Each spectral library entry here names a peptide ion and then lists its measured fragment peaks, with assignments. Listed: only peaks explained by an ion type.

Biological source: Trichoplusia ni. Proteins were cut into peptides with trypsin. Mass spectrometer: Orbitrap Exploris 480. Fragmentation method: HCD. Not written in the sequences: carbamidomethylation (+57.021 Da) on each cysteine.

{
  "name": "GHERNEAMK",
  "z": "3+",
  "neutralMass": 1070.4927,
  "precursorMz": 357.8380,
  "mzs": [129.102, 130.086, 147.113, 167.093, 195.088, 278.153, 297.641, 324.130, 338.831, 353.158, 362.162, 397.680, 400.195, 430.208, 439.213, 529.237, 723.318, 766.360, 794.353],
  "intensities": [100, 82, 59, 58, 74, 13, 16, 8, 44, 9, 99, 72, 6, 11, 54, 36, 35, 13, 39],
  "label": ["y1-H2O", "y1-NH3", "y1", "a2", "b2", "y2", "b5++", "b3", "y8+++", "b6-H2O++", "b6++", "b7++", "ERN internal", "y7-H2O++", "y7++", "ERNE internal", "b6", "a7", "b7"]
}
How sure: 0.99

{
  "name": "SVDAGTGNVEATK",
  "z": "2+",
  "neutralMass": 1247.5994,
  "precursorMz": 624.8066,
  "mzs": [129.102, 130.086, 147.113, 159.076, 159.113, 187.072, 187.108, 215.103, 244.092, 248.161, 284.125, 302.135, 319.199, 373.173, 412.185, 429.720, 448.240, 522.753, 547.309, 661.348, 718.373, 819.423, 858.432, 876.442, 929.469, 930.453, 947.479, 1044.496, 1062.506],
  "intensities": [4, 4, 7, 9, 100, 10, 29, 3, 2, 4, 2, 24, 6, 2, 2, 3, 12, 3, 4, 3, 15, 10, 5, 31, 2, 5, 15, 8, 35],
  "label": ["y1-H2O", "y1-NH3", "y1", "GT internal", "a2", "DA internal", "b2", "VD internal", "DAG internal", "y2", "b3-H2O", "b3", "y3", "b4", "b5-H2O", "y9-H2O++", "y4", "y11-H2O++", "y5", "y6", "y7", "y8", "y9-H2O", "y9", "y10-H2O", "y10-NH3", "y10", "y11-H2O", "y11"]
}
How sure: 0.99

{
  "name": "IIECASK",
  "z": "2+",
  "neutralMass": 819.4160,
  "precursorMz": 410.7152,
  "mzs": [129.103, 199.180, 227.174, 234.145, 305.182, 465.212, 576.244, 594.255, 707.339],
  "intensities": [17, 85, 18, 18, 35, 38, 27, 100, 73],
  "label": ["y1-H2O", "a2", "b2", "y2", "y3", "y4", "y5-H2O", "y5", "y6"]
}
How sure: 0.99